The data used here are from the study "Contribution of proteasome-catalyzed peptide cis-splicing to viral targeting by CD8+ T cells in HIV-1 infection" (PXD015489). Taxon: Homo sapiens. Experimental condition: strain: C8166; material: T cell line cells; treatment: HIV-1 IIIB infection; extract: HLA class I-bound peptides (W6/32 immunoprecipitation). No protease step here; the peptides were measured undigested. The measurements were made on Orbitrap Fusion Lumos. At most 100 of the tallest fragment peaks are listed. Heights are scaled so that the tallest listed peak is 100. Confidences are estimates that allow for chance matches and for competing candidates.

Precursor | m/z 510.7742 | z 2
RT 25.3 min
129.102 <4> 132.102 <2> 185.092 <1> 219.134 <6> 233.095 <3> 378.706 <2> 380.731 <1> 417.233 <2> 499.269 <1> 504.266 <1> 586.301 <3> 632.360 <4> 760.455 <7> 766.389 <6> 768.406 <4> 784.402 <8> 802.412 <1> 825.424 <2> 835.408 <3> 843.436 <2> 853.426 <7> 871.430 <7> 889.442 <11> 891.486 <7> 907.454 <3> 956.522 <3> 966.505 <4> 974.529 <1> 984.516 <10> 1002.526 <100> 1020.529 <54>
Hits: {"EMKKSPTSL": "near certain"}
Mods: none | Monoisotopic mass: 1019.5321 Da | Intensity explained: 21% | Bond coverage: 6 of 8 | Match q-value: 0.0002 | Measured neutral mass: 1019.534 Da | Order not fixed by the main ion series: E1-M2, P6-T7
What each peak is: 132.102 = y1, 219.134 = y2, 233.095 = a2, 380.731 = y7 2+, 417.233 = y4, 499.269 = b4-H2O, 504.266 = y5, 586.301 = b5-H2O, 632.360 = y6, 760.455 = y7, 784.402 = b7-H2O, 802.412 = b7, 871.430 = b8-H2O, 889.442 = b8